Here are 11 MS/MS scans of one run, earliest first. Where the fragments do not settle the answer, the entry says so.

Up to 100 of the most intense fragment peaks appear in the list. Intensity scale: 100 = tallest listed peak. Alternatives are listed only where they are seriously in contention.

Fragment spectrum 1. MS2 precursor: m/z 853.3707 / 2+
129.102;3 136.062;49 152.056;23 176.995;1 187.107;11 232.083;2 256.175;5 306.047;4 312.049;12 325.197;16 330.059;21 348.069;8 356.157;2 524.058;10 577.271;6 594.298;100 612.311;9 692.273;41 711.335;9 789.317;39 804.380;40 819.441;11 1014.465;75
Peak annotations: 187.107 -> y2+; 256.175 -> b2+; 325.197 -> b3-H3PO4+; 356.157 -> internal PGSN; 594.298 -> b6-H3PO4+; 692.273 -> b6+; 711.335 -> b14-H3PO4++; 804.380 -> parent-H3PO4++; 819.441 -> b8-H3PO4+; 1014.465 -> b9+
Assignment: RVS[Phospho]GPDPKPGSNC[Carbamidomethyl]SPA
Estimated confidence: fairly high, 90%
Alternatives: none
Modified residues: phosphorylation on S3 and carbamidomethylation on C13 | Protein match: Ubiquitin-like modifier-activating enzyme 1 (UBA1, P22314)

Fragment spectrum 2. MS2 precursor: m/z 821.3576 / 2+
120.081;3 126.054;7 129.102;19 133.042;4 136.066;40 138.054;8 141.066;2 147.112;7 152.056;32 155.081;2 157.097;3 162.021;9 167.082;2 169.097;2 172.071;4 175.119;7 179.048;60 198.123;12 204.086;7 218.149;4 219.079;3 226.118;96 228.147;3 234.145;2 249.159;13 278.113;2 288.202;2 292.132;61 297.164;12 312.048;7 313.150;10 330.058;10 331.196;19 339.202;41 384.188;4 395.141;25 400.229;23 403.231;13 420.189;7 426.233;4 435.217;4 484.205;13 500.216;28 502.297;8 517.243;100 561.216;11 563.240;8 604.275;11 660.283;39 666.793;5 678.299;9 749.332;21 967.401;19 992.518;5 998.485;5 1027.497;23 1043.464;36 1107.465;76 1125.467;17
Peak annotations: 133.042 -> immonium C(cam); 179.048 -> y1+; 198.123 -> internal PQ-CO; 219.079 -> internal AM[Oxidation]; 226.118 -> internal PQ; 228.147 -> b2+; 292.132 -> y2+; 297.164 -> b3-H3PO4+; 313.150 -> internal SPQ; 339.202 -> internal PQL; 384.188 -> internal ASPQ; 395.141 -> b3+; 420.189 -> y3+; 426.233 -> internal SPQL; 435.217 -> b9-H3PO4++; 484.205 -> b9++; 500.216 -> y4-NH3+; 517.243 -> y4+; 561.216 -> b5-H2O+; 563.240 -> b11++; 604.275 -> y5+; 660.283 -> b6-H2O+; 666.793 -> b13-H2O++; 678.299 -> b6+; 749.332 -> b7+; 967.401 -> b9+; 1027.497 -> b11-H3PO4+; 1107.465 -> b11-H2O+; 1125.467 -> b11+
Assignment: ARS[Phospho]PSVAAM[Oxidation]ASPQLC[Carbamidomethyl]
Estimated confidence: high, 99%
Alternatives: none
Modified residues: phosphorylation on S3, oxidation on M9 and carbamidomethylation on C15 | Protein match: Isoform 2 of 3-mercaptopyruvate sulfurtransferase (MPST, P25325-2)

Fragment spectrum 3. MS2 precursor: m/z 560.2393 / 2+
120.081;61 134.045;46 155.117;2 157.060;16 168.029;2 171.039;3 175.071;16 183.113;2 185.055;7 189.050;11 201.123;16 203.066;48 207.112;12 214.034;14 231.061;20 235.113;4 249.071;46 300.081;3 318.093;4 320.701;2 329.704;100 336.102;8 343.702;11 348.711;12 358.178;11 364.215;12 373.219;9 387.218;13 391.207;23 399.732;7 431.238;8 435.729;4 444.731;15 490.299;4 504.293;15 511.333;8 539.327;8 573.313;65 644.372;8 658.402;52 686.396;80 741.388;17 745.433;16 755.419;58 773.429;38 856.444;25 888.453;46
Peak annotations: 120.081 -> immonium F; 134.045 -> y1+; 175.071 -> internal SD-CO; 183.113 -> internal IS-H2O; 185.055 -> internal SD-H2O; 201.123 -> internal IS; 203.066 -> internal SD; 207.112 -> a2+; 231.061 -> y2-H2O+; 249.071 -> y2+; 318.093 -> y3-H2O+; 336.102 -> y3+; 343.702 -> b6-H3PO4++; 387.218 -> b7-H3PO4++; 391.207 -> b3+; 444.731 -> b8-H3PO4++; 504.293 -> b4+; 573.313 -> b5-H3PO4+; 686.396 -> b6-H3PO4+; 773.429 -> b7-H3PO4+; 888.453 -> b8-H3PO4+
Assignment: FSRLS[Phospho]ISDD
Estimated confidence: high, 99%
Alternatives: none
Modified residues: phosphorylation on S5

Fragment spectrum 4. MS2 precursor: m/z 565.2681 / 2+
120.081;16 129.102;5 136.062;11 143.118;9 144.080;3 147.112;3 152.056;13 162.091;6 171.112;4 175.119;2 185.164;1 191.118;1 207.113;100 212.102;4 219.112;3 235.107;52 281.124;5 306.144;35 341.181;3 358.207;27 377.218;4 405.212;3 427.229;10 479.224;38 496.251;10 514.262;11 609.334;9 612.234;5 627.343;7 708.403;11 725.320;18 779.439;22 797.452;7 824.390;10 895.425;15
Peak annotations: 120.081 -> immonium F; 129.102 -> y1-H2O+; 143.118 -> internal AV-CO; 147.112 -> y1+; 171.112 -> internal AV; 191.118 -> internal FA-CO; 207.113 -> a2+; 212.102 -> internal PN; 219.112 -> internal FA; 235.107 -> b2+; 306.144 -> b3+; 341.181 -> y3-NH3+; 358.207 -> y3+; 377.218 -> a4+; 405.212 -> b4+; 427.229 -> y4-H3PO4+; 514.262 -> y5-H3PO4+; 612.234 -> y5+; 627.343 -> y6-H3PO4+; 725.320 -> y6+; 797.452 -> y8-H3PO4+; 824.390 -> y7+; 895.425 -> y8+
Assignment: SFAVLSS[Phospho]PNK
Estimated confidence: fairly high, 90%
Alternatives: SFAVLS[Phospho]SPNK (very low, 5%)
Same sequence; the site is what is uncertain.
Modified residues: phosphorylation on S7 | Protein match: Cell division cycle-associated protein 2 (CDCA2, Q69YH5)

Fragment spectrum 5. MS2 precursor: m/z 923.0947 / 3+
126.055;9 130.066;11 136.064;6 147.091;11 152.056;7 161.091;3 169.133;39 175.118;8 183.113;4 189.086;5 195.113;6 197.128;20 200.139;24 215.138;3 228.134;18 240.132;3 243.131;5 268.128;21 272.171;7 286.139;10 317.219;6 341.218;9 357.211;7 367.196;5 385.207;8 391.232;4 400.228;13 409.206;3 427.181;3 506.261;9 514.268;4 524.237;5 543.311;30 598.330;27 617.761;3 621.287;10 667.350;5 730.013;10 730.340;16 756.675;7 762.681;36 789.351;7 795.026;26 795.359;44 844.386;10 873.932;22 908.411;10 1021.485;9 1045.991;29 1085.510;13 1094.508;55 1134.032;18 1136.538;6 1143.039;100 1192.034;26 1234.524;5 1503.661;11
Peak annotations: 161.091 -> a2+; 175.118 -> y1+; 189.086 -> b2+; 268.128 -> b3-H2O+; 286.139 -> b3+; 357.211 -> a4+; 367.196 -> b4-H2O+; 385.207 -> b4+; 391.232 -> internal PVPP; 400.228 -> y3+; 409.206 -> internal PPVD; 427.181 -> internal PVDD; 506.261 -> internal PPPVD; 524.237 -> internal PPVDD; 598.330 -> y5+; 617.761 -> y11++; 621.287 -> internal PPPVDD; 667.350 -> y6-H3PO4+; 1045.991 -> y19-H3PO4++; 1136.538 -> y11-H3PO4+; 1143.039 -> y21-H3PO4++; 1192.034 -> y21++; 1234.524 -> y11+
Assignment: STPVPPPVDDTWLQSASSHS[Phospho]PTPQR
Estimated confidence: medium, 80%
Alternatives: other (very low, 20%)

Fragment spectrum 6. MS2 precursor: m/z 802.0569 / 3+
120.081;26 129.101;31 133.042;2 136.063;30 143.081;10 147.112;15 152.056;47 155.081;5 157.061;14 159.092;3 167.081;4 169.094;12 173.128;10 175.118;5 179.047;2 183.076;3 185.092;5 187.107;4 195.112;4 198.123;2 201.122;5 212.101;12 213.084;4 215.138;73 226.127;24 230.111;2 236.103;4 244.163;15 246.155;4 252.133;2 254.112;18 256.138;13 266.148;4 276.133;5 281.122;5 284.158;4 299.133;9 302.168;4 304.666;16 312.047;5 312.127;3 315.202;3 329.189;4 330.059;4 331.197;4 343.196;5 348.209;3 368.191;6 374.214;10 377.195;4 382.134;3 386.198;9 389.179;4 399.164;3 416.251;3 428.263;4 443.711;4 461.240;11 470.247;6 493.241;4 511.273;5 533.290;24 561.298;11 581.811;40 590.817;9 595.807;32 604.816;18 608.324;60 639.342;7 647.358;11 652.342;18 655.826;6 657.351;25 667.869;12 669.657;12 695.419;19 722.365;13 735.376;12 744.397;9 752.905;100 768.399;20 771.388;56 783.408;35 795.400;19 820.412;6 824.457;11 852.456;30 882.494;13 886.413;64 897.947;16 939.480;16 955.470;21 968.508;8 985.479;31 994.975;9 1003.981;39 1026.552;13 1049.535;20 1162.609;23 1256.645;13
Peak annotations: 175.118 -> y1+; 246.155 -> y2+; 256.138 -> y4++; 304.666 -> y5++; 368.191 -> b7-H2O++; 374.214 -> y3+; 377.195 -> b7++; 386.198 -> y6++; 443.711 -> y7++; 461.240 -> b9-H2O++; 470.247 -> b9++; 493.241 -> y8++; 511.273 -> y4+; 561.298 -> b11-H3PO4++; 604.816 -> b12-H3PO4++; 608.324 -> y5+; 652.342 -> b6+; 735.376 -> b7-H2O+; 768.399 -> b15-H3PO4++; 771.388 -> y6+; 824.457 -> a8+; 852.456 -> b8+; 886.413 -> y7+; 939.480 -> b9+; 985.479 -> y8+
Assignment: PRPTEATVSLS[Phospho]SLVDYPHQAR
Estimated confidence: medium, 80%
Alternatives: PRPTEATVSLSS[Phospho]LVDYPHQAR (very low, 10%)
Same sequence; the site is what is uncertain.
Protein match: Rho GTPase-activating protein 45 (ARHGAP45, Q92619)

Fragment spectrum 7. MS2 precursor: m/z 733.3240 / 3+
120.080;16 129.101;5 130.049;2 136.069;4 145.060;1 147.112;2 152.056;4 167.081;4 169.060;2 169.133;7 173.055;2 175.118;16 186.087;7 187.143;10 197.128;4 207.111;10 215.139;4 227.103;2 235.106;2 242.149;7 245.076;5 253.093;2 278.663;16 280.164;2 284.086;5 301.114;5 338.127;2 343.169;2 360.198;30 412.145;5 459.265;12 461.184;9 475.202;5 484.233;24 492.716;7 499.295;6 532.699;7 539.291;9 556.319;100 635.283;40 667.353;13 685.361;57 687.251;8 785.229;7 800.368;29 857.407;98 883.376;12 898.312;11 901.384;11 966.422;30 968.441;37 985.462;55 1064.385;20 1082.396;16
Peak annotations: 120.080 -> immonium F; 145.060 -> internal GD-CO; 169.133 -> internal PV-CO; 173.055 -> internal GD; 175.118 -> y1+; 186.087 -> internal QG; 187.143 -> internal LT-CO; 197.128 -> internal PV; 207.111 -> a2+; 215.139 -> internal LT; 227.103 -> internal EP; 235.106 -> b2+; 242.149 -> internal IQ; 245.076 -> internal DE; 253.093 -> internal HD; 278.663 -> y5++; 301.114 -> internal QGD; 343.169 -> y3-NH3+; 360.198 -> y3+; 459.265 -> y4+; 484.233 -> y9-H2O++; 539.291 -> y5-NH3+; 556.319 -> y5+; 667.353 -> y6-H2O+; 685.361 -> y6+; 687.251 -> b6-H3PO4+; 785.229 -> b6+; 857.407 -> y8+; 898.312 -> b7+; 901.384 -> b8-H3PO4+; 968.441 -> y9-NH3+; 985.462 -> y9+; 1082.396 -> b9-H2O+
Assignment: SFS[Phospho]MHDLTTIQGDEPVGQR
Estimated confidence: fairly high, 85%
Alternatives: S[Phospho]FSMHDLTTIQGDEPVGQR (very low, 10%)
Same sequence; the site is what is uncertain.
Modified residues: phosphorylation on S3 | Protein match: Receptor expression-enhancing protein 3 (REEP3, Q6NUK4)

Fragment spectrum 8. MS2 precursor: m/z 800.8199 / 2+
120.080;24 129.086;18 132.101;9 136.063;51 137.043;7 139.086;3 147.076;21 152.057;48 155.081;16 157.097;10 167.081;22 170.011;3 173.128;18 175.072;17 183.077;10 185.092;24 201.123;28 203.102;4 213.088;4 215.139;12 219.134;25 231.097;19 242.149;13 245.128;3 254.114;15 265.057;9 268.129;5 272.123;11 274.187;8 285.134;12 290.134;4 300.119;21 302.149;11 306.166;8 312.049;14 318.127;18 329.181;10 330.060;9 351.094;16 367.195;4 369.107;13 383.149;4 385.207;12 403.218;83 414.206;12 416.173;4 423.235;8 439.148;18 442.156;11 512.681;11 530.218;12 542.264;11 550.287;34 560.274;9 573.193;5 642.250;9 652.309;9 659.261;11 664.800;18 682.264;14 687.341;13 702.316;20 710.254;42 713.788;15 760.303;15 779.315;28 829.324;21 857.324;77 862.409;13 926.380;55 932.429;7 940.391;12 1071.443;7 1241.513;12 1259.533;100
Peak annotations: 120.080 -> immonium F; 132.101 -> y1+; 147.076 -> a2+; 175.072 -> b2+; 201.123 -> y2-H2O+; 219.134 -> y2+; 254.114 -> b3-H2O+; 272.123 -> b3+; 306.166 -> y3+; 383.149 -> internal NMH; 385.207 -> y4-H2O+; 403.218 -> y4+; 416.173 -> internal MHF; 530.218 -> internal NMHF; 550.287 -> y5+; 664.800 -> y12-H3PO4++; 687.341 -> y6+; 713.788 -> y12++; 932.429 -> y8+
Assignment: SSPS[Phospho]TENMHFPSSI
Estimated confidence: low, 50%
Alternatives: SSPST[Phospho]ENMHFPSSI (low, 45%)
Same sequence; the site is what is uncertain.
Protein match: C-myc promoter-binding protein (DENND4A, Q7Z401)

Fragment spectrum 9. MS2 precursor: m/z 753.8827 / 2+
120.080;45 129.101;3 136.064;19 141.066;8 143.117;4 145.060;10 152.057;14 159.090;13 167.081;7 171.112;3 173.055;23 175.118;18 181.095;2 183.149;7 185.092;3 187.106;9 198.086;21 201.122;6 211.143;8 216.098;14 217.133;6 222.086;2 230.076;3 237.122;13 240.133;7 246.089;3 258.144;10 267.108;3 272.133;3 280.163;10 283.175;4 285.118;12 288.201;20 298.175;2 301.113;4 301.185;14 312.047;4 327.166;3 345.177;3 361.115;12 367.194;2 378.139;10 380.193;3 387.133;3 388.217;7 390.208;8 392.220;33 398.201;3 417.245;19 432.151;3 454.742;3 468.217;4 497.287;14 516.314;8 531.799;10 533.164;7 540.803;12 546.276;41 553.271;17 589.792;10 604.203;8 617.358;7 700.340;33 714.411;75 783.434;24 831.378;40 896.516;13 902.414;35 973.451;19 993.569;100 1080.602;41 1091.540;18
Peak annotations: 141.066 -> b2-H2O+; 143.117 -> internal GL-CO; 145.060 -> internal SG; 167.081 -> internal SP-H2O; 171.112 -> internal GL; 175.118 -> y1+; 183.149 -> internal PL-CO; 185.092 -> internal SP; 198.086 -> b3-H2O+; 201.122 -> internal LS; 211.143 -> internal PL; 216.098 -> b3+; 240.133 -> internal SGL-H2O; 258.144 -> internal SGL; 280.163 -> internal LSP-H2O; 288.201 -> y2+; 298.175 -> internal LSP; 345.177 -> internal SGLS; 378.139 -> internal PLS[Phospho]; 392.220 -> y7-H3PO4++; 398.201 -> b5-H2O+; 417.245 -> y3+; 497.287 -> y9-H3PO4++; 516.314 -> y4+; 540.803 -> y10-H3PO4++; 546.276 -> y9++; 589.792 -> y10++; 617.358 -> y5+; 714.411 -> y6+; 783.434 -> y7-H3PO4+; 896.516 -> y8-H3PO4+; 993.569 -> y9-H3PO4+; 1080.602 -> y10-H3PO4+; 1091.540 -> y9+
Assignment: ASGLSPLS[Phospho]PTVELR
Estimated confidence: high, 99%
Alternatives: none
Modified residues: phosphorylation on S8 | Protein match: Centrosomal protein of 97 kDa (CEP97, Q8IW35)

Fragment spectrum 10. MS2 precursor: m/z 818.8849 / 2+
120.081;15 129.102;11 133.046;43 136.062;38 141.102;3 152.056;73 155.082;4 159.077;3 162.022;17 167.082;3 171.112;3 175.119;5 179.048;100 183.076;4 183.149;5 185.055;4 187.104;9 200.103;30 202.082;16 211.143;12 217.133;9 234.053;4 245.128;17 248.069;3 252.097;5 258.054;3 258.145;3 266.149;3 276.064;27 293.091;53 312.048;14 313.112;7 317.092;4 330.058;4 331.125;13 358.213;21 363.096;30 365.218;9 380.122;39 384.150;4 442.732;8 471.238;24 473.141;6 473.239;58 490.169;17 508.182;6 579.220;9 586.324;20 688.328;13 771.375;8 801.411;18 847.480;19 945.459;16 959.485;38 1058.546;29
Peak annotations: 120.081 -> immonium F; 159.077 -> internal TG; 171.112 -> internal VA; 179.048 -> y1+; 183.149 -> a2+; 200.103 -> internal AQ; 202.082 -> internal SN; 211.143 -> b2+; 217.133 -> internal PF-CO; 245.128 -> internal PF; 258.145 -> internal TGV; 276.064 -> y2-NH3+; 293.091 -> y2+; 313.112 -> internal DSQ-H2O; 331.125 -> internal DSQ; 358.213 -> b3+; 363.096 -> y3-NH3+; 380.122 -> y3+; 473.239 -> internal PFLD; 490.169 -> y4-H2O+; 508.182 -> y4+; 579.220 -> y5+; 586.324 -> b5+; 688.328 -> internal PFLDSQ; 801.411 -> b7+; 959.485 -> b9+; 1058.546 -> b10+
Assignment: LPFLDSQTGVAQSNC[Carbamidomethyl]
Estimated confidence: high, 98%
Alternatives: none
Modified residues: carbamidomethylation on C15 | Protein match: Zinc finger protein ubi-d4 (DPF2, Q92785)

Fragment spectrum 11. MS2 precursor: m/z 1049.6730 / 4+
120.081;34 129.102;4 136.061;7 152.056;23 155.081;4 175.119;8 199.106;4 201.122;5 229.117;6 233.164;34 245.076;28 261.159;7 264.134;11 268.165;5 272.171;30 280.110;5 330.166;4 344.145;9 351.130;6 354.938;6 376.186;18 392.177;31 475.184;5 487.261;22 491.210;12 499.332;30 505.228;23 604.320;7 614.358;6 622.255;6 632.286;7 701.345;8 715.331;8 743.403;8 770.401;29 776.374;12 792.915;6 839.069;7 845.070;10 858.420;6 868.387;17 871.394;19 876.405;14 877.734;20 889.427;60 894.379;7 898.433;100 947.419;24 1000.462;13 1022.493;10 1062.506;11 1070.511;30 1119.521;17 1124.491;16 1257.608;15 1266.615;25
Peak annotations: 120.081 -> immonium F; 175.119 -> y1+; 233.164 -> a2+; 261.159 -> b2+; 272.171 -> y2+; 344.145 -> internal DEV; 376.186 -> b3+; 392.177 -> internal LYD; 475.184 -> internal DEVM; 491.210 -> internal FDEV; 499.332 -> y4+; 505.228 -> b4+; 614.358 -> y5+; 743.403 -> y6+; 898.433 -> y16-H3PO4++; 947.419 -> y16++; 1022.493 -> y18-H3PO4++
Assignment: IFDEVMGC[Carbamidomethyl]FSDS[Phospho]PPQS[Phospho]PTFPEAGHTS[Phospho]LYDEDKVPR
Estimated confidence: low, 40%
Alternatives: IFDEVMGC[Carbamidomethyl]FSDS[Phospho]PPQS[Phospho]PTFPEAGHT[Phospho]SLYDEDKVPR (very low, 15%); IFDEVMGC[Carbamidomethyl]FS[Phospho]DSPPQS[Phospho]PTFPEAGHTS[Phospho]LYDEDKVPR (very low, 10%); IFDEVMGC[Carbamidomethyl]FS[Phospho]DS[Phospho]PPQSPTFPEAGHTS[Phospho]LYDEDKVPR (very low, 10%); other (very low, 25%)
Same sequence; the site is what is uncertain.

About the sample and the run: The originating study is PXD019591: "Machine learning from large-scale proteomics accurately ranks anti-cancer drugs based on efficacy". This sample is of Homo sapiens origin. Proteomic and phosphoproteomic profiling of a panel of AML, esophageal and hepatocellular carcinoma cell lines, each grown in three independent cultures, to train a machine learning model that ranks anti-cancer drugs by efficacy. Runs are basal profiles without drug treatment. Experimental condition: material: cancer cell line. Digestion was done with trypsin. Instrument of acquisition: Q Exactive Plus.